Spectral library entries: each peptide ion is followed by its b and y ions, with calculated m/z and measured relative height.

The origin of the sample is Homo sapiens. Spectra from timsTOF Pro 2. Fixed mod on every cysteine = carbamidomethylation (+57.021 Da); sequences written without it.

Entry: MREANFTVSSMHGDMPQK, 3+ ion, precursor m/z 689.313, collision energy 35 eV
372.224,725 <y3>
406.690,262 <y7++>
417.191,844 <b3>
425.697,809 <b7++>
472.210,131 <y8++>
503.265,464 <y4>
515.726,833 <y9++>
518.748,725 <b9++>
562.264,392 <b10++>
602.271,690 <b5>
618.292,404 <y5>
659.300,690 <y12++>
675.313,999 <y6>
696.313,511 <b12++>
724.824,535 <b13++>
749.340,428 <b6>
782.338,369 <b14++>
812.372,238 <y7>
825.374,511 <y15++>
847.858,262 <b15++>
850.388,166 <b7>
943.412,274 <y8>
949.456,119 <b8>
960.414,892 <b17++>
1030.444,274 <y9>
1036.488,119 <b9>
1117.476,250 <y10>
1123.520,547 <b10>
1216.545,797 <y11>
1254.561,559 <b11>
1391.620,131 <b12>

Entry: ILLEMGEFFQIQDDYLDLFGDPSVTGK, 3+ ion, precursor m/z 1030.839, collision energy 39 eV
204.134,711 <y2>
305.182,318 <y3>
588.335,151 <y6>
703.362,409 <y7>
760.384,424 <y8>
933.475,166 <b8>
1020.536,999 <y10>
1135.563,394 <y11>
1411.710,575 <y13>
1526.737,303 <y14>
1641.764,151 <y15>

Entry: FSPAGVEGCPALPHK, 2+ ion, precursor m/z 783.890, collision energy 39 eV
332.160,710 <b3>
381.224,933 <y3>
460.219,131 <b5>
494.309,526 <y4>
559.287,342 <b6>
565.346,631 <y5>
662.398,999 <y6>
822.429,158 <y7>
879.451,434 <y8>
1008.493,933 <y9>
1235.620,302 <y12>

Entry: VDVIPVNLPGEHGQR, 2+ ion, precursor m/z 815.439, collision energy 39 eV
314.171,541 <b3>
360.199,246 <y3>
427.255,335 <b4>
497.258,357 <y4>
524.308,229 <b5>
623.376,56 <b6>
626.300,257 <y5>
683.322,435 <y6>
737.419,156 <b7>
780.375,547 <y7>
850.503,145 <b8>
893.459,212 <y8>
1007.502,279 <y9>
1106.570,134 <y10>
1133.620,195 <b11>
1203.623,999 <y11>
1316.707,78 <y12>

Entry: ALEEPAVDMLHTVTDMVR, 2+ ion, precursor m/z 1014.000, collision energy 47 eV
405.228,595 <y3>
443.214,786 <b4>
611.304,617 <b6>
621.302,213 <y5>
710.372,255 <b7>
720.371,510 <y6>
821.419,574 <y7>
956.439,574 <b9>
958.477,999 <y8>
1202.602,531 <y10>
1206.582,213 <b11>
1307.630,489 <b12>
1317.629,255 <y11>
1406.698,595 <b13>
1584.787,298 <y14>

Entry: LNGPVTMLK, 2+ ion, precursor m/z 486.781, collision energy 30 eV
260.197,402 <y2>
285.156,437 <b3>
391.237,381 <y3>
492.285,999 <y4>
591.353,520 <y5>
688.406,208 <y6>
745.428,493 <y7>
859.471,326 <y8>

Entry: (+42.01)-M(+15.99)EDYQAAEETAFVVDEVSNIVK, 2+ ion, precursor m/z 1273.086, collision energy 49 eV
359.265,360 <y3>
434.123,884 <b3>
473.308,720 <y4>
560.340,672 <y5>
597.186,377 <b4>
725.245,999 <b5>
796.282,852 <b6>
867.319,720 <b7>
903.478,491 <y8>
1002.547,426 <y9>
1101.615,180 <y10>
1125.404,164 <b9>
1226.452,213 <b10>
1248.683,459 <y11>
1319.721,393 <y12>
1420.768,377 <y13>
1444.557,197 <b12>
1549.811,426 <y14>